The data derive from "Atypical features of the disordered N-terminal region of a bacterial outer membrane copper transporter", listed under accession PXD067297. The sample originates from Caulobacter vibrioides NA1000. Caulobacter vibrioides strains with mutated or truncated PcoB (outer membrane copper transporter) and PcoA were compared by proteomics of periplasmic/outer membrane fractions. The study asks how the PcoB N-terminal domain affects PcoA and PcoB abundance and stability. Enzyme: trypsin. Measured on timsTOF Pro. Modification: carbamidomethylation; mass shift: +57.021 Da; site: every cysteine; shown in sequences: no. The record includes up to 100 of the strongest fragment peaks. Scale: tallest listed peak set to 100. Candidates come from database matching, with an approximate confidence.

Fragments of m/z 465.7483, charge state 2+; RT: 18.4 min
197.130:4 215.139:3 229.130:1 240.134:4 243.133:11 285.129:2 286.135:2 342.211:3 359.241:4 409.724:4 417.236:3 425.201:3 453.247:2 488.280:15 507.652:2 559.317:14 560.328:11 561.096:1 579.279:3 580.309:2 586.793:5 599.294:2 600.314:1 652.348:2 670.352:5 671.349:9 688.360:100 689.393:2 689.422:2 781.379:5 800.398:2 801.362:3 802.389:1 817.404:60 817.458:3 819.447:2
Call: IEEAELAR
Confidence: 0.99
Competing matches: none found
Mods: none; Precursor mass error: +0.3 ppm; Cleavages seen: 5 of 7; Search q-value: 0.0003; Precursor neutral mass: 929.482 Da; Residues the ladder does not order: L6-R8
Peak annotations: 215.139 a2, 229.130 y2-NH3, 243.133 b2, 342.211 y3-NH3, 359.241 y3, 425.201 b4-H2O, 488.280 y4, 559.317 y5, 670.352 y6-H2O, 688.360 y6, 817.404 y7